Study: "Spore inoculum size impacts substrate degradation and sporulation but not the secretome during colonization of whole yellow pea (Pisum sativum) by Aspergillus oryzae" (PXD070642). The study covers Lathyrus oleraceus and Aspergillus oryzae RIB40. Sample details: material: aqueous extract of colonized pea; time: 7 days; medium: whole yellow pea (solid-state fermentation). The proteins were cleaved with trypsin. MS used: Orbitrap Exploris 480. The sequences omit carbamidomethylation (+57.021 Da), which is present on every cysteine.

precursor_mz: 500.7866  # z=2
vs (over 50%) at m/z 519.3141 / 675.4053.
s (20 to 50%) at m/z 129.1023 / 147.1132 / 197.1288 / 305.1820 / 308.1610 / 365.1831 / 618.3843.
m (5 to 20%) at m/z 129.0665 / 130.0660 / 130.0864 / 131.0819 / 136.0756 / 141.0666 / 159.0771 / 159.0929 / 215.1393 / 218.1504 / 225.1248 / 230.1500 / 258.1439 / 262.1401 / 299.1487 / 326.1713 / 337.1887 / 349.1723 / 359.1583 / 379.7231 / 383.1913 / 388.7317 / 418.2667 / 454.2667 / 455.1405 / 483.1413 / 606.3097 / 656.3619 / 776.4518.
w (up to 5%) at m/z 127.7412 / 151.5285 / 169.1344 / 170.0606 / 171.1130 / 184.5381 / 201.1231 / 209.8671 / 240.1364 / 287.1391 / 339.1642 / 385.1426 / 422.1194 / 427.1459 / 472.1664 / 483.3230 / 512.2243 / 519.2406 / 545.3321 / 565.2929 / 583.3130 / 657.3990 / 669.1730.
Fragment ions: [(147.1132, "y1"), (218.1504, "y2"), (305.1820, "y3"), (418.2667, "y4"), (519.3141, "y5"), (618.3843, "y6"), (675.4053, "y7"), (776.4518, "y8"), (388.7317, "y8^2"), (225.1248, "b2"), (326.1713, "b3"), (383.1913, "b4"), (583.3130, "b6"), (129.1023, "y1-H2O"), (130.0864, "y1-NH3"), (201.1231, "y2-NH3"), (657.3990, "y7-H2O"), (379.7231, "y8-H2O^2"), (308.1610, "b3-H2O"), (365.1831, "b4-H2O"), (565.2929, "b6-H2O"), (197.1288, "a2"), (131.0819, "int(TG-CO)"), (141.0666, "int(TG-H2O)"), (159.0771, "int(TG)"), (215.1393, "int(IT)"), (240.1364, "int(TGV-H2O)"), (258.1439, "int(TGV)")]
Rank 1: [Gln->pyro-Glu]-QITGVTLSAK [99%]
Calculated monoisotopic mass: 999.5601 Da
Share of listed intensity explained: 74%
Backbone bonds with an ion: 8 of 9
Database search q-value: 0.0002
Protein match: DNA, SC005 (AO090005001484, Q2UPW2)
Position in protein: 623-632
Residues the ladder does not order: Q1-I2